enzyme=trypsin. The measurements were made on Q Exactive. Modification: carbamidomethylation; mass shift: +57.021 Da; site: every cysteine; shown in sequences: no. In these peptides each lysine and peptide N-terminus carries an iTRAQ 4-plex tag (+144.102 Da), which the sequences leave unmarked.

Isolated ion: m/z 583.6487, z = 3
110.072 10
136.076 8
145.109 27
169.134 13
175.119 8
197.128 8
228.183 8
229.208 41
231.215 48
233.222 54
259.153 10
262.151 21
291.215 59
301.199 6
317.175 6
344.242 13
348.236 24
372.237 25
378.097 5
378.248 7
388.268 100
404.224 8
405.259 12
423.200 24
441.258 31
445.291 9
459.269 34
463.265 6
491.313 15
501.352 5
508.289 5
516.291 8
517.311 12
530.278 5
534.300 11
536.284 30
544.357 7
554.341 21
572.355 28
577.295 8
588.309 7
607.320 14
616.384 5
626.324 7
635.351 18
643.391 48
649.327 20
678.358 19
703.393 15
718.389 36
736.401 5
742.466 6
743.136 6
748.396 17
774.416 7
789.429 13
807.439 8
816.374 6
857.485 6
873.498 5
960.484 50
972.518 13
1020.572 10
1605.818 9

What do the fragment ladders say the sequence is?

A neutral mass of 1747.924 Da follows from the precursor at m/z 583.6487 with charge 3+.

y fragments, read from the C-terminus, starting with one water and one proton (19.018):
y1 291.215: +272.197 = K(+144.10)
y2 388.268: +97.053 = P
y3 501.352: +113.084 = L/I
MH+ exceeds the last y ion by 1247.58, corresponding to a gap that this step does not resolve

Start at 1.007 (a proton) and follow the b series from the N-terminus:
b? 259.153: +258.146 = a gap consistent with N, or G + G, after taking off the terminal +144.10
b? 372.237: +113.084 = L/I
b? 459.269: +87.032 = S
b? 572.355: +113.086 = L/I
b? 643.391: +71.036 = A
b? 742.466: +99.075 = V
b? 857.485: +115.019 = D
b? 972.518: +115.033 = D

b 972.518 plus y 501.352 differs from the neutral mass plus two protons by 276.07 = tentatively E + M(+15.99), order unknown

These steps get as far as [258.146]LSLAVDD[276.07]LPK, leaving the gaps open. Mass does not tell L from I, so L stands for either.

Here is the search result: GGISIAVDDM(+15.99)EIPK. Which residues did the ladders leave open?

- (+144.10)-GG: calculated 258.145, observed 258.146
- M(+15.99)E: calculated 276.078, observed 276.07
Peptide mass: 1747.927 Da (calculated).

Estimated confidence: 99%
Ions assigned:
m/z 145.11: cleaved tag
m/z 259.15: b(2)
m/z 291.22: y(1)
m/z 344.24: a(3)
m/z 372.24: b(3)
m/z 378.10: internal DDM(+15.99)
m/z 388.27: y(2)
m/z 441.26: b(4)-H2O
m/z 459.27: b(4)
m/z 501.35: y(3)
m/z 544.36: a(5)
m/z 554.34: b(5)-H2O
m/z 572.36: b(5)
m/z 643.39: b(6)
m/z 742.47: b(7)
m/z 774.42: y(13) 2+
m/z 857.49: b(8)
m/z 972.52: b(9)
Probable second peptide in the scan: YDLVTAPVVDENK/3 at m/z 584.32, with y(2) 405.26, b(2) 423.20, y(3) 534.30, b(3) 536.28, b(4) 635.35, y(4) 649.33, b(5) 736.40, y(5) 748.40, b(6) 807.44